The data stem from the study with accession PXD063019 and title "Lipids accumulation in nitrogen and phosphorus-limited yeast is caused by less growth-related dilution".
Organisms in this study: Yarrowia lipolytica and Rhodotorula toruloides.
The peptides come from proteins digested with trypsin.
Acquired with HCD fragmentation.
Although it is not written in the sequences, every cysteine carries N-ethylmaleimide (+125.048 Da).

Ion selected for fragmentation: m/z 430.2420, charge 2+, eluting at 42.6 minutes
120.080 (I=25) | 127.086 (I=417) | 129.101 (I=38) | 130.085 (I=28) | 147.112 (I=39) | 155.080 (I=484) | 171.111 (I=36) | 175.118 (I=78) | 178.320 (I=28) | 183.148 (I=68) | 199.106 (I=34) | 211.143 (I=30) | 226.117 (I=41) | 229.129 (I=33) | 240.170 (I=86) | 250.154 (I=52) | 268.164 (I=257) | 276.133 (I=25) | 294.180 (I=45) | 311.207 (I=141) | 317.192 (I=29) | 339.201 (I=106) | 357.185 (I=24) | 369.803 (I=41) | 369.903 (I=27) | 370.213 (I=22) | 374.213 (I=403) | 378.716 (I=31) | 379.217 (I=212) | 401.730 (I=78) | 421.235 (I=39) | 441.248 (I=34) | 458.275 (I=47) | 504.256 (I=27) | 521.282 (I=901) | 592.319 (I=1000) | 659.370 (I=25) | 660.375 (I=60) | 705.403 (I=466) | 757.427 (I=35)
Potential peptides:
* GPLAFGAAR, probability 99%
Error: -2.0 ppm
Share of listed intensity explained: 85%
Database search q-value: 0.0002
Neutral mass: 858.469 Da
Residues the ladder does not order: none
Peak identities:
- y1, 175.118
- y3, 317.192
- y4, 374.213
- y5, 521.282
- y6, 592.319
- y7, 705.403
- y8(2+), 401.730
- b2, 155.080
- b3, 268.164
- b4, 339.201
- y2-NH3, 229.129
- y4-NH3, 357.185
- y5-NH3, 504.256
- b3-H2O, 250.154
- a2, 127.086
- a3, 240.170
- a4, 311.207
- precursor-H2O(2+), 421.235
- internal-PL-CO, 183.148
- internal-PL, 211.143
- internal-AFG, 276.133
- imm(F), 120.080